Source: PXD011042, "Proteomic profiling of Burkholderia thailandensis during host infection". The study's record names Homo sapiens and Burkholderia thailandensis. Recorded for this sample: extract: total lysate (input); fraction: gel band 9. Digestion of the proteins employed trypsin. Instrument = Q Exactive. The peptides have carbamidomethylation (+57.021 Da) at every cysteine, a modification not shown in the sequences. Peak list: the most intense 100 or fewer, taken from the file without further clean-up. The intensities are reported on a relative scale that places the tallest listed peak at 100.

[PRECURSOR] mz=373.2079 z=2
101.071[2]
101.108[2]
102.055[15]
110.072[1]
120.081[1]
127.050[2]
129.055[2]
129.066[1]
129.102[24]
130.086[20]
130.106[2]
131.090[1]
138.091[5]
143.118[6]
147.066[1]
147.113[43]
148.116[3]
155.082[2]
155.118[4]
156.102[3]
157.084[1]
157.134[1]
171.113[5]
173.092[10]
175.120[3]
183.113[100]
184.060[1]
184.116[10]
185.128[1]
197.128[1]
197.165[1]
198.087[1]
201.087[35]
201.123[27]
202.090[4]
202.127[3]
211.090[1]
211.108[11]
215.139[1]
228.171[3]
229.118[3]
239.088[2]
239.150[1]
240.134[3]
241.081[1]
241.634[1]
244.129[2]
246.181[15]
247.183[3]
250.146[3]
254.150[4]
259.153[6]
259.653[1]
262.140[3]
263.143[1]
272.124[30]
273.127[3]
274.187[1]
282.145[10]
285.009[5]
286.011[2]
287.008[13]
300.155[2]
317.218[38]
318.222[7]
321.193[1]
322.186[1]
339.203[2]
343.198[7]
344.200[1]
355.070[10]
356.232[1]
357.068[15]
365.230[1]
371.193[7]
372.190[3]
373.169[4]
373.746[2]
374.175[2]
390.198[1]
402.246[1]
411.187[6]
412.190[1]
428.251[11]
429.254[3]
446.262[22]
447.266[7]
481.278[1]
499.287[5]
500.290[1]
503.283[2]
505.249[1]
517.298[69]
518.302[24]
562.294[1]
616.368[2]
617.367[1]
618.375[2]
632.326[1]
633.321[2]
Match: EVAEAVK
Match confidence: 99%
Mods: none; Molecular formula: C32H56N8O12; Precursor error: -0.7 ppm; Species: Burkholderia thailandensis; Precursor neutral mass: 744.401 Da; Order taken from the database: none
What each peak is:
  147.113 y1
  246.181 y2
  317.218 y3
  446.262 y4
  517.298 y5
  259.153 y5 2+
  616.368 y6
  229.118 b2
  300.155 b3
  129.102 y1-H2O
  130.086 y1-NH3
  228.171 y2-H2O
  428.251 y4-H2O
  499.287 y5-H2O
  250.146 y5-H2O 2+
  211.108 b2-H2O
  282.145 b3-H2O
  411.187 b4-H2O
  102.055 a1
  201.123 a2
  143.118 internal-VA-CO
  171.113 internal-VA
  173.092 internal-AE-CO
  201.087 internal-AE
  272.124 internal-AEA
  371.193 internal-VAEA
  101.108 immonium K
  130.106 y1-H2O iso1
  131.090 y1-NH3 iso1
  148.116 y1 iso1
  202.090 internal-AE iso1
  202.127 a2 iso1
  247.183 y2 iso1
  259.653 y5 2+ iso1
  273.127 internal-AEA iso1
  318.222 y3 iso1
  412.190 b4-H2O iso1
  429.254 y4-H2O iso1
  447.266 y4 iso1
  500.290 y5-H2O iso1
  518.302 y5 iso1
  617.367 y6 iso1